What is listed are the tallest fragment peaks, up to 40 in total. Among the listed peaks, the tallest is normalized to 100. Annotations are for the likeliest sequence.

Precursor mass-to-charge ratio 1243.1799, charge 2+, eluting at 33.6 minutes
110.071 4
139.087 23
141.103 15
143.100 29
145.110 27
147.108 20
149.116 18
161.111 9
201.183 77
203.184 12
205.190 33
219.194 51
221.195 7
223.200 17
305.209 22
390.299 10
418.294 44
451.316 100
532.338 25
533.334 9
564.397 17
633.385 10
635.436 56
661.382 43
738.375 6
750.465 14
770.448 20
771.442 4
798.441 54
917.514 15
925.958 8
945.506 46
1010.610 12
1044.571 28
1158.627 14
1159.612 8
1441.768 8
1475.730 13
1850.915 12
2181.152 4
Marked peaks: 451.316 is y1 | 564.397 is y2 | 635.436 is y3 | 750.465 is y4 | 1010.610 is y6 | 1441.768 is y10 | 418.294 is b1 | 532.338 is b2 | 661.382 is b3 | 798.441 is b4 | 945.506 is b5 | 1044.571 is b6 | 1158.627 is b7 | 1475.730 is b10 | 738.375 is b10 2+ | 1850.915 is b13 | 925.958 is b13 2+ | 390.299 is a1 | 633.385 is a3 | 917.514 is a5 | 110.071 is immonium H | 305.209 is intact tag
Call: [+304.2054]-LNEHFVNTTDFLDAIK[+304.2054] (99%)
Calculated mass: 2484.3474 Da
Precursor mass error: -0.9 ppm
Explained intensity: 59%
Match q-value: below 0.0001
Protein: Isocitrate dehydrogenase [NADP] (A0A3Q1G8R7)
Species: Acanthochromis polyacanthus
Residues the ladder does not order: T8-D10, F11-L12

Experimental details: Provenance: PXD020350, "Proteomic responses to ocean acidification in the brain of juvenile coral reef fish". The sample material stems from Acanthochromis polyacanthus. Recorded for this sample: material: whole brain; time: juvenile, 5 weeks old; extract: protein, tryptic peptides, SCX fractionated; mixed channels: control and elevated CO2 (short-term, long-term, inter-generational) for sensitive and tolerant parental phenotypes. Proteins were proteolysed with trypsin. Spectra were acquired on Q Exactive HF.